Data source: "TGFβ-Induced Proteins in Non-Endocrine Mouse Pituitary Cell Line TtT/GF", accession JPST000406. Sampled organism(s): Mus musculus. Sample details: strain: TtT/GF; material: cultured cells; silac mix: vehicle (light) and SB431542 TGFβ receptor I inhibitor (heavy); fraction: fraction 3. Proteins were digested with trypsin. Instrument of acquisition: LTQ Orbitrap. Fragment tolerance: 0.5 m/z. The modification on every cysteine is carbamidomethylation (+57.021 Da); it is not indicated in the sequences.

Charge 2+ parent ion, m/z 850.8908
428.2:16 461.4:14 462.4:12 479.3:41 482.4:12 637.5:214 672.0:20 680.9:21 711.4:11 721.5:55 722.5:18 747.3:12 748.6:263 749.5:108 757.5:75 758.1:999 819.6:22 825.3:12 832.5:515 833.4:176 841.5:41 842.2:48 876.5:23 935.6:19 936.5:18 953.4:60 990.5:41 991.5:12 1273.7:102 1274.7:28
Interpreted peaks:
428.2  b5
637.5  y13++
672.0  y14-H2O++
680.9  y14++
748.6  y7 or y16-H2O++
758.1  y16++
819.6  y8
825.3  b9
876.5  y9
953.4  b11
990.5  y10
991.5  y10 isotope
1273.7  y13
1274.7  y13 isotope
Plausible peptides:
1. GEPGSPGENGAPGQMGPR(+6.02) 0.90
PTMs: a heavy SILAC label on R18
Chemical formula: C62[13C]6H107N23O26S
Monoisotopic mass: 1699.7680 Da
Precursor error: -0.5 ppm
Intensity explained: 61%
Cleavages seen: 7 of 17
Measured neutral mass: 1699.767 Da
Order taken from the database: G1-E2, P3-G4, P6-E8, P12-R18